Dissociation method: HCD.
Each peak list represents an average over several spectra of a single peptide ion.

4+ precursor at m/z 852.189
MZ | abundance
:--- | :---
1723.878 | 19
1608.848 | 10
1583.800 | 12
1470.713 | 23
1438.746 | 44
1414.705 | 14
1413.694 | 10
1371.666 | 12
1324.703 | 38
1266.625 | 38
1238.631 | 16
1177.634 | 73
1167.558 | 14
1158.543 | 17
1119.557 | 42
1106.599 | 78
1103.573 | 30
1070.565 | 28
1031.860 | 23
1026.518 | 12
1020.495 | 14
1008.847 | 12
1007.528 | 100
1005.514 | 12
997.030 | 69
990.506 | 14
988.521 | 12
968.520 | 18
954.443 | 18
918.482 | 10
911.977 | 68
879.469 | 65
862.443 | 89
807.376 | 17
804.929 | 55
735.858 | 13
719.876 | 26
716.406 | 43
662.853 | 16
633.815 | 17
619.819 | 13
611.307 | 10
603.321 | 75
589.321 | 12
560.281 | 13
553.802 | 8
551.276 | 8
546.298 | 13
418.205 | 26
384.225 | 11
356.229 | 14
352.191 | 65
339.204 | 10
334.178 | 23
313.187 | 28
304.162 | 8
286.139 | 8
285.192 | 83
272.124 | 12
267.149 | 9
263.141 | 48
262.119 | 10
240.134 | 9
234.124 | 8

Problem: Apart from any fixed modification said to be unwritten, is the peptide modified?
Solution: No, none to report.

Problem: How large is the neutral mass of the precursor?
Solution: The expression (m/z − 1.00728) × 4 evaluates to 3404.727 Da.

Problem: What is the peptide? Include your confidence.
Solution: VGGVATYRNSNFFGLVDGLNFAVQYLGKNER (very strong, 99%)

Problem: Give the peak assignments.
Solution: 234.124 -> int(NF-CO) | 262.119 -> int(NF) | 272.124 -> int(VDG) | 285.192 -> a4 | 286.139 -> int(DGL) | 304.162 -> y2 | 313.187 -> b4 | 334.178 -> int(YLG) | 356.229 -> a5 | 384.225 -> b5 | 418.205 -> y3 | 546.298 -> y4 | 551.276 -> b11-H2O++ | 553.802 -> y9++ | 560.281 -> b11++ | 589.321 -> y10++ | 603.321 -> y5 | 633.815 -> b12++ | 662.853 -> y11++ | 716.406 -> y6 | 719.876 -> y12++ | 735.858 -> b14++ | 804.929 -> y14++ | 862.443 -> y15++ | 879.469 -> y7 | 911.977 -> y16++ | 918.482 -> b9 | 968.520 -> y17++ | 990.506 -> y8-NH3 | 997.030 -> y18++ | 1005.514 -> b10 | 1007.528 -> y8 | 1031.860 -> y27+++ | 1070.565 -> y19++ | 1106.599 -> y9 | 1119.557 -> b11 | 1177.634 -> y10 | 1238.631 -> a12 | 1266.625 -> b12 | 1324.703 -> y11 | 1413.694 -> b13 | 1414.705 -> b13 isotope | 1438.746 -> y12 | 1470.713 -> b14 | 1583.800 -> b15 | 1608.848 -> y14 | 1723.878 -> y15